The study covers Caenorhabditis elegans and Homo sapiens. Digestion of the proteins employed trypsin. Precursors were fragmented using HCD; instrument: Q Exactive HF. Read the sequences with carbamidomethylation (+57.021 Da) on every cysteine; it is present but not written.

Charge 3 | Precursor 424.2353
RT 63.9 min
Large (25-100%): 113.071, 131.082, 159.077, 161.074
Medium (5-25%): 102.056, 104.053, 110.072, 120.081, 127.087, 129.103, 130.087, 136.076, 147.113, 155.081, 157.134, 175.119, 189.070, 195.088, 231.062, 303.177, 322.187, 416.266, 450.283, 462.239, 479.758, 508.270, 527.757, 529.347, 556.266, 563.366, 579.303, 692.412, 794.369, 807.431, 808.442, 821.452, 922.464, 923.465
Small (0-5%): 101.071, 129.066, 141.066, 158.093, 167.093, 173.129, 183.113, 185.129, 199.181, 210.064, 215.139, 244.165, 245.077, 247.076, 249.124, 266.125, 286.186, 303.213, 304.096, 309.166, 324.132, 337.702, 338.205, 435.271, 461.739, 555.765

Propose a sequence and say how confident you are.
#1 IAAGHEYLLAGR (99%)

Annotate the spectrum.
102.056 → immonium E
110.072 → immonium H
136.076 → immonium Y
157.134 → a2
158.093 → y1-17
175.119 → y1
185.129 → b2
303.177 → y3
416.266 → y4
479.758 → y8(2+)
508.270 → y9(2+)
529.347 → y5
579.303 → y11(2+)
692.412 → y6
821.452 → y7
Probably co-isolated: SAGMDDELFRK, charge 3, m/z 423.54; its peaks: y1 147.113, b2 159.077, y2 303.213, y3 450.283, y4 563.366, y6 807.431, y7 922.464